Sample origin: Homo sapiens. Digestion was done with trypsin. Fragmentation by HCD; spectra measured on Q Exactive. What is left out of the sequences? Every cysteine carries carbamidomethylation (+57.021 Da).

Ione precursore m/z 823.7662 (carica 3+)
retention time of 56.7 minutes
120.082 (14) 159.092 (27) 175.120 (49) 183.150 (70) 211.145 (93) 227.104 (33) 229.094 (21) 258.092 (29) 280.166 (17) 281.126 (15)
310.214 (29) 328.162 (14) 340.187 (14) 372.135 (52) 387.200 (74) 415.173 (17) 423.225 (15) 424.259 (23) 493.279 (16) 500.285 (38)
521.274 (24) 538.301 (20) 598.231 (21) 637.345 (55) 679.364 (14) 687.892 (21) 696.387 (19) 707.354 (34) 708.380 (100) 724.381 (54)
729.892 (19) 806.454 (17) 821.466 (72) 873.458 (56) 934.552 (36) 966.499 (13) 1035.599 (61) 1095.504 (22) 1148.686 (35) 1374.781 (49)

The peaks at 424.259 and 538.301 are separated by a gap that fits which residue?
Observed difference: 114.042. Matching residue: asparagine (N). Residue mass: 114.043.

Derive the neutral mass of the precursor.
Taking the proton mass 1.00728 off the m/z and then multiplying by 3 gives 2468.277 Da.

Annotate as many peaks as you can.
y1 +R 175.120, y3 +PD 387.200, y4 +L 500.285, y5 +H 637.345, y6 +A 708.380, y7 +I 821.466, y8 +L 934.552, y9 +T 1035.599, y10 +L 1148.686, y12 +PE 1374.781, y12++ 687.892, y15++ +PCN 873.458, y16++ +W 966.499, b2 +PL 211.145, b3 +V 310.214, b4 +N 424.259, b5 +N 538.301, b6 +W 724.381, b9 +PCN 1095.504, b5-NH3 521.274, b6-NH3 707.354, a2 183.150, a6 696.387, internal PE 227.104, internal NN 229.094, internal PC 258.092, internal VNN 328.162, internal PEL 340.187, internal PCN 372.135, internal NNW 415.173, internal PCNPE 598.231, immonium W 159.092

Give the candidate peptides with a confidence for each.
PLVNNWPCNPELTLIAHLPDR (firm, 99%)

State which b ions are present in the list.
b2, b3, b4, b5, b6 and b9.